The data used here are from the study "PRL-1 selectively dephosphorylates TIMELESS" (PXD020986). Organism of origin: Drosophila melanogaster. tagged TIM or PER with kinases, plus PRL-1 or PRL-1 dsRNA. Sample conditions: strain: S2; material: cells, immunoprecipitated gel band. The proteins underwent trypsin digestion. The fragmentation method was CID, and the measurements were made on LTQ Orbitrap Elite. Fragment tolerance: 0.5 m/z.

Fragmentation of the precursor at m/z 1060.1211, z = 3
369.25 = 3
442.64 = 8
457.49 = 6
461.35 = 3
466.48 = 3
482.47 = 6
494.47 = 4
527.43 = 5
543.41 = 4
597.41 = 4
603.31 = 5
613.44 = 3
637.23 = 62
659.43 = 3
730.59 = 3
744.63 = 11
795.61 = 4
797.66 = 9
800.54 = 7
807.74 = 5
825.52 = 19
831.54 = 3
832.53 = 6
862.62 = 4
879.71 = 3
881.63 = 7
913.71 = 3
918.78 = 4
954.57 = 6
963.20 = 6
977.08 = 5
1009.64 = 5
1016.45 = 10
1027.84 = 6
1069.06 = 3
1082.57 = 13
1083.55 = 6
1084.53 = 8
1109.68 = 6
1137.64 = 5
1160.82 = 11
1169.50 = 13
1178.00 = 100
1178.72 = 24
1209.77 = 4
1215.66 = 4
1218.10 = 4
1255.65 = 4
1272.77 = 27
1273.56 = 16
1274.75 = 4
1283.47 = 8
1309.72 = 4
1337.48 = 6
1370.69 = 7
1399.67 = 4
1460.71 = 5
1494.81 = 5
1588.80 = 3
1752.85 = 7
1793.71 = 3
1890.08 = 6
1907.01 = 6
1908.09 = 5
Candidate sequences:
#1 EVPDSSPIPSVM[+15.9949]GDYNSDPPC[+57.0215]SSSNPANNK (0.90)
PTMs: oxidation on M12 and carbamidomethylation on C21
Share of listed intensity explained: 31%
Order not fixed by the main ion series: E1-I8, P9-S10, V11-Y15, N16-D18, P19-C21, S24-N25, P26-K30
Fragment ions: 543.41 y5+ | 597.41 b6-H2O+ | 637.23 y12++ | 744.63 y7+ | 797.66 a8+ | 825.52 b8+ | 831.54 y8+ | 918.78 y9+ | 1009.64 b10+ | 1218.10 b23++ | 1272.77 y12+ | 1309.72 b25-H2O++ | 1370.69 y13-NH3+ | 1588.80 y15+ | 1907.01 b18+ | 1908.09 b18+ iso1